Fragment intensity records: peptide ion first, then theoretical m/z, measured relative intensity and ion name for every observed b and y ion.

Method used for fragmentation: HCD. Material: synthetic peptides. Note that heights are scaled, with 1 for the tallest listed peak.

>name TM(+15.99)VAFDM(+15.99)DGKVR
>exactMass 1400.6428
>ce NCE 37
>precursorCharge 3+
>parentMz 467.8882
| m/z (Th) | Rel. Int. | Ion |
| --- | --- | --- |
| 175.119 | 0.38 | y(1)+ |
| 201.645 | 0.02 | y(3)++ |
| 230.156 | 0.30 | y(4)++ |
| 249.090 | 0.74 | b(2)+ |
| 274.187 | 0.39 | y(2)+ |
| 287.669 | 0.05 | y(5)++ |
| 348.159 | 0.15 | b(3)+ |
| 361.187 | 0.20 | y(6)++ |
| 402.282 | 0.15 | y(3)+ |
| 418.700 | 0.35 | y(7)++ |
| 419.196 | 0.20 | b(4)+ |
| 459.304 | 1.00 | y(4)+ |
| 492.234 | 0.35 | y(8)++ |
| 527.753 | 0.26 | y(9)++ |
| 574.331 | 0.68 | y(5)+ |
| 577.287 | 0.06 | y(10)++ |
| 721.366 | 0.24 | y(6)+ |
| 836.393 | 0.44 | y(7)+ |
| 983.461 | 0.20 | y(8)+ |
| 1054.499 | 0.12 | y(9)+ |

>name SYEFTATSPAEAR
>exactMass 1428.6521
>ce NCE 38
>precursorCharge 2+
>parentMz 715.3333
| m/z (Th) | Rel. Int. | Ion |
| --- | --- | --- |
| 175.119 | 0.41 | y(1)+ |
| 246.156 | 0.48 | y(2)+ |
| 251.103 | 0.99 | b(2)+ |
| 375.199 | 0.05 | y(3)+ |
| 380.145 | 0.36 | b(3)+ |
| 446.236 | 0.03 | y(4)+ |
| 543.289 | 0.56 | y(5)+ |
| 630.321 | 0.62 | y(6)+ |
| 731.368 | 0.90 | y(7)+ |
| 802.405 | 0.91 | y(8)+ |
| 903.453 | 1.00 | y(9)+ |
| 1050.521 | 0.54 | y(10)+ |
| 1179.564 | 0.19 | y(11)+ |

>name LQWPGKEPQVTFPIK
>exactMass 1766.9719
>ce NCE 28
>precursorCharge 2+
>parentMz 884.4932
| m/z (Th) | Rel. Int. | Ion |
| --- | --- | --- |
| 147.113 | 0.06 | y(1)+ |
| 242.150 | 1.00 | b(2)+ |
| 260.197 | 0.01 | y(2)+ |
| 357.250 | 0.44 | y(3)+ |
| 428.229 | 0.32 | b(3)+ |
| 504.318 | 0.11 | y(4)+ |
| 525.282 | 0.04 | b(4)+ |
| 582.303 | 0.02 | b(5)+ |
| 593.845 | 0.02 | y(10)++ |
| 605.366 | 0.08 | y(5)+ |
| 622.356 | 0.02 | y(11)++ |
| 670.882 | 0.62 | y(12)++ |
| 710.398 | 0.02 | b(6)+ |
| 763.922 | 0.98 | y(13)++ |
| 811.440 | 0.02 | b(14)++ |
| 827.951 | 0.05 | y(14)++ |
| 839.441 | 0.11 | b(7)+ |
| 929.545 | 0.31 | y(8)+ |
| 1058.588 | 0.15 | y(9)+ |
| 1163.621 | 0.04 | b(10)+ |
| 1186.683 | 0.03 | y(10)+ |
| 1243.704 | 0.09 | y(11)+ |
| 1264.668 | 0.03 | b(11)+ |
| 1340.757 | 0.88 | y(12)+ |
| 1411.737 | 0.09 | b(12)+ |
| 1526.837 | 0.09 | y(13)+ |

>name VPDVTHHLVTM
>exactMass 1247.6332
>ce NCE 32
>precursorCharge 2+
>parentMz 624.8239
| m/z (Th) | Rel. Int. | Ion |
| --- | --- | --- |
| 150.058 | 0.21 | y(1)+ |
| 197.128 | 0.16 | b(2)+ |
| 251.106 | 0.81 | y(2)+ |
| 312.155 | 0.28 | b(3)+ |
| 393.698 | 0.44 | b(7)++ |
| 411.224 | 0.05 | b(4)+ |
| 450.240 | 1.00 | b(8)++ |
| 499.775 | 0.24 | b(9)++ |
| 575.290 | 0.67 | y(10)++ |
| 600.317 | 0.15 | y(5)+ |
| 649.330 | 0.14 | b(6)+ |
| 737.376 | 0.07 | y(6)+ |
| 786.389 | 0.30 | b(7)+ |
| 838.424 | 0.10 | y(7)+ |
| 899.473 | 0.77 | b(8)+ |
| 937.492 | 0.12 | y(8)+ |
| 998.542 | 0.22 | b(9)+ |
| 1052.519 | 0.30 | y(9)+ |
| 1149.572 | 0.21 | y(10)+ |

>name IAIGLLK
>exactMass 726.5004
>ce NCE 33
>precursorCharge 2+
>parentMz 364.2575
| m/z (Th) | Rel. Int. | Ion |
| --- | --- | --- |
| 147.113 | 0.50 | y(1)+ |
| 185.128 | 0.53 | b(2)+ |
| 260.197 | 0.88 | y(2)+ |
| 355.234 | 0.51 | b(4)+ |
| 373.281 | 0.18 | y(3)+ |
| 430.302 | 0.73 | y(4)+ |
| 468.318 | 0.06 | b(5)+ |
| 543.386 | 0.70 | y(5)+ |
| 614.424 | 1.00 | y(6)+ |

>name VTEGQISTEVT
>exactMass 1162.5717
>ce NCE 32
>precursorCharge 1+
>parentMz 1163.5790
| m/z (Th) | Rel. Int. | Ion |
| --- | --- | --- |
| 120.066 | 0.01 | y(1)+ |
| 201.123 | 0.32 | b(2)+ |
| 219.134 | 0.04 | y(2)+ |
| 330.166 | 0.28 | b(3)+ |
| 387.187 | 0.19 | b(4)+ |
| 515.246 | 1.00 | b(5)+ |
| 536.256 | 0.03 | y(5)+ |
| 628.330 | 0.47 | b(6)+ |
| 649.340 | 0.01 | y(6)+ |
| 715.362 | 0.11 | b(7)+ |
| 816.410 | 0.05 | b(8)+ |
| 834.420 | 0.01 | y(8)+ |
| 945.452 | 0.08 | b(9)+ |
| 1044.521 | 0.01 | b(10)+ |

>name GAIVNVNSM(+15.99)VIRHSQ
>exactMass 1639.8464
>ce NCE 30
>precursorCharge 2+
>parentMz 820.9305
| m/z (Th) | Rel. Int. | Ion |
| --- | --- | --- |
| 147.076 | 0.14 | y(1)+ |
| 242.150 | 1.00 | b(3)+ |
| 341.218 | 0.27 | b(4)+ |
| 371.167 | 0.18 | y(3)+ |
| 455.261 | 0.20 | b(5)+ |
| 527.268 | 0.52 | y(4)+ |
| 544.269 | 0.08 | y(9)++ |
| 554.330 | 0.12 | b(6)+ |
| 593.803 | 0.08 | y(10)++ |
| 640.353 | 0.21 | y(5)+ |
| 650.825 | 0.41 | y(11)++ |
| 668.373 | 0.22 | b(7)+ |
| 700.359 | 0.43 | y(12)++ |
| 704.380 | 0.09 | b(13)++ |
| 739.421 | 0.14 | y(6)+ |
| 747.896 | 0.19 | b(14)++ |
| 756.901 | 0.17 | y(13)++ |
| 886.456 | 0.09 | y(7)+ |
| 973.488 | 0.22 | y(8)+ |
| 1087.531 | 0.79 | y(9)+ |
| 1186.600 | 0.28 | y(10)+ |
| 1270.694 | 0.11 | b(12)+ |
| 1300.643 | 0.52 | y(11)+ |
| 1399.711 | 0.09 | y(12)+ |

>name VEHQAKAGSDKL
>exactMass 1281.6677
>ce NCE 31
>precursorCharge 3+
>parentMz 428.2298
| m/z (Th) | Rel. Int. | Ion |
| --- | --- | --- |
| 132.102 | 0.48 | y(1)+ |
| 229.118 | 0.43 | b(2)+ |
| 260.197 | 0.55 | y(2)+ |
| 366.177 | 0.55 | b(3)+ |
| 375.224 | 0.15 | y(3)+ |
| 494.236 | 0.49 | b(4)+ |
| 512.246 | 0.21 | b(10)++ |
| 519.277 | 0.88 | y(5)+ |
| 527.786 | 1.00 | y(10)++ |
| 565.273 | 0.30 | b(5)+ |
| 576.294 | 0.15 | b(11)++ |
| 590.314 | 0.69 | y(6)+ |
| 592.307 | 0.24 | y(11)++ |
| 718.409 | 0.22 | y(7)+ |
| 764.405 | 0.09 | b(7)+ |
| 789.446 | 0.49 | y(8)+ |
| 917.505 | 0.39 | y(9)+ |

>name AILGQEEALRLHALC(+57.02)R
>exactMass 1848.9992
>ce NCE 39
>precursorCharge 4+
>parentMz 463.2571
| m/z (Th) | Rel. Int. | Ion |
| --- | --- | --- |
| 175.119 | 0.41 | y(1)+ |
| 185.128 | 0.45 | b(2)+ |
| 298.213 | 0.02 | b(3)+ |
| 328.668 | 0.08 | y(5)++ |
| 335.150 | 0.11 | y(2)+ |
| 385.211 | 0.02 | y(6)++ |
| 448.234 | 0.18 | y(3)+ |
| 468.265 | 0.01 | b(13)+++ |
| 518.272 | 0.02 | y(13)+++ |
| 519.271 | 0.44 | y(4)+ |
| 519.803 | 0.19 | y(8)++ |
| 555.322 | 0.68 | y(9)++ |
| 612.335 | 0.03 | b(6)+ |
| 619.843 | 0.74 | y(10)++ |
| 656.330 | 0.27 | y(5)+ |
| 684.364 | 0.91 | y(11)++ |
| 741.378 | 0.02 | b(7)+ |
| 748.394 | 0.17 | y(12)++ |
| 769.414 | 0.27 | y(6)+ |
| 776.904 | 1.00 | y(13)++ |
| 833.446 | 0.03 | y(14)++ |